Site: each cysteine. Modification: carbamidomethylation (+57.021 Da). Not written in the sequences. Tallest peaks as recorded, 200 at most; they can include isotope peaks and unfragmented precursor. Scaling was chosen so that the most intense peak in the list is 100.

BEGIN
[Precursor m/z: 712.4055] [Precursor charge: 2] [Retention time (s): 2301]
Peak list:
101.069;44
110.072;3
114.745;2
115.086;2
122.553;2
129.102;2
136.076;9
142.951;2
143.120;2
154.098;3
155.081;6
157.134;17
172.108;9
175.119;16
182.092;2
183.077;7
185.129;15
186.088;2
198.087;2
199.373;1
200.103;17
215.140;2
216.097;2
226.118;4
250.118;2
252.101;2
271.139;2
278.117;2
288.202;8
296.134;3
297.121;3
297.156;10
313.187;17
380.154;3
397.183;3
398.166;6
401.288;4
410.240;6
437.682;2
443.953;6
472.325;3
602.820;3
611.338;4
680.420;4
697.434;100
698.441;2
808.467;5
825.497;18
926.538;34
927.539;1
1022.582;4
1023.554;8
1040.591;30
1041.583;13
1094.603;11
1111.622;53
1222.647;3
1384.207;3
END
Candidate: LAQANTQPQAILR
Match probability: 0.99
Competing matches: n/a
Backbone bonds with an ion: 10 of 12
Measured neutral mass: 1422.796 Da
Residues whose order the peaks leave open: L1-A2, P8-Q9
Peaks accounted for: 157.134 a2 | 172.108 internal AQ-CO | 175.119 y1 | 185.129 b2 | 186.088 internal AN | 198.087 internal NT-H2O | 200.103 internal AQ | 216.097 internal NT | 226.118 internal QP | 271.139 internal AQA | 288.202 y2 | 297.156 internal PQA | 313.187 b3 | 401.288 y3 | 410.240 internal PQAI | 472.325 y4 | 611.338 y11-H2O++ | 697.434 y6 | 698.441 y6 13C | 808.467 y7-NH3 | 825.497 y7 | 926.538 y8 | 927.539 y8 13C | 1022.582 y9-H2O | 1023.554 y9-NH3 | 1040.591 y9 | 1094.603 y10-NH3 | 1111.622 y10 | 1222.647 y11-NH3

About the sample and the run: The proteins were cleaved with trypsin. Instrument: Q Exactive.